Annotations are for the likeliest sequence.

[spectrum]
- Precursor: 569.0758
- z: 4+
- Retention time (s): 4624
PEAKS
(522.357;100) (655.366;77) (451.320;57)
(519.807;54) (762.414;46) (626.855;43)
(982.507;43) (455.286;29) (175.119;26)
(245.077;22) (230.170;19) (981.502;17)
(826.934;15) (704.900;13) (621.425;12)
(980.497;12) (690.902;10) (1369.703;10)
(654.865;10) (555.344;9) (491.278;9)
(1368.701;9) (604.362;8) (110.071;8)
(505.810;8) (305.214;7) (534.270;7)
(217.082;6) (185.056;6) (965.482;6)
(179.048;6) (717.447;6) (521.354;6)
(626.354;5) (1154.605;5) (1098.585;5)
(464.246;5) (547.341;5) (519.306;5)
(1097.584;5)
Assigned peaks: 451.320 [y1 +K(tmtpro)], 522.357 [y2 +A], 621.425 [y3 +V], 455.286 [b3++ +(tmtpro)-K(tmtpro)GD], 519.807 [b4++ +E], 626.855 [b6++ +VD], 655.366 [b7++ +G], 704.900 [b8++ +V], 762.414 [b9++ +D], 826.934 [b10++ +E], 217.082 [internal DE-CO], 245.077 [internal DE], 305.214 [intact tag]
Candidates, best first: {"(tmtpro)-K(tmtpro)GDEVDGVDEVAK(tmtpro)": "99%"}
Mods: a TMTpro tag on the N-terminus, a TMTpro tag on K1 and a TMTpro tag on K13; Chemical formula: C80[13C]21H168N18[15N]6O33; Precursor mass error: +0.4 ppm; Share of listed intensity explained: 64%; Backbone bonds with an ion: 9 of 12; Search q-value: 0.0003; Source protein: Poly [ADP-ribose] polymerase 1 (PARP1, P09874); Position in protein: 209-221; Protein's organism: Homo sapiens

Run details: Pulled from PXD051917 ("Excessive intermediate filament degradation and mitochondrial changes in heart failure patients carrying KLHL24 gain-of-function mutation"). The sample derives from Homo sapiens. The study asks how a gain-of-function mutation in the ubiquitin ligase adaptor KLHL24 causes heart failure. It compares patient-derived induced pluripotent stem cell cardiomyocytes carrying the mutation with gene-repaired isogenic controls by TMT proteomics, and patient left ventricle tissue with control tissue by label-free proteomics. Digested with trypsin. The measurements used Orbitrap Exploris 480 as the mass spectrometer and HCD for fragmentation.